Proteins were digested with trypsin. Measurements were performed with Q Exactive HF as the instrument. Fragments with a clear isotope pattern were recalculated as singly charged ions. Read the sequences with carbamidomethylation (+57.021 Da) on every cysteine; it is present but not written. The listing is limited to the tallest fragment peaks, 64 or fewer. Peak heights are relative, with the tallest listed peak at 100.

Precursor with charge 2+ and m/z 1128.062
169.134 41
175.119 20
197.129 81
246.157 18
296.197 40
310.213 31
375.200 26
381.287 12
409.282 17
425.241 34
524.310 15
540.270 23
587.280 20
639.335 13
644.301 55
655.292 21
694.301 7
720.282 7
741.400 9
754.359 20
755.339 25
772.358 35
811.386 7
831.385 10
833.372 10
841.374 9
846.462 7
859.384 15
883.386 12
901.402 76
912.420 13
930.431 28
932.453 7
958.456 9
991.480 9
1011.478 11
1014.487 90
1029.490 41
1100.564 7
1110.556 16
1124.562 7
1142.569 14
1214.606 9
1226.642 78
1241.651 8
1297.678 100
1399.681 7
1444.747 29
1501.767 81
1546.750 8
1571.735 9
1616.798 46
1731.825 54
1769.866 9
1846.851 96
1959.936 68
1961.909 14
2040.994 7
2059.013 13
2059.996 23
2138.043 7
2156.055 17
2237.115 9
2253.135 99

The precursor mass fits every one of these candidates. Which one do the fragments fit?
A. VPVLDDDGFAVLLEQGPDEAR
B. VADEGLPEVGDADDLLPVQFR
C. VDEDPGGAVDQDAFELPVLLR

A

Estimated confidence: very strong, 99%
Fragment assignments: 169.134: a2, 175.119: y1, 197.129: b2, 246.157: y2, 296.197: b3, 310.213: int(PVL), 375.200: y3, 381.287: a4, 409.282: b4, 425.241: int(PVLD), 524.310: b5, 540.270: int(PVLDD), 587.280: y5, 639.335: b6, 644.301: y6, 655.292: int(PVLDDD), 754.359: b7, 755.339: y7-NH3, 772.358: y7, 811.386: b8, 883.386: y8-H2O, 901.402: y8, 958.456: b9, 1011.478: b10-H2O, 1014.487: y9, 1029.490: b10, 1110.556: b11-H2O, 1226.642: y11, 1241.651: b12, 1297.678: y12, 1444.747: y13, 1501.767: y14, 1616.798: y15, 1731.825: y16, 1846.851: y17, 1959.936: y18, 2040.994: y19-H2O, 2059.013: y19, 2138.043: y20-H2O, 2156.055: y20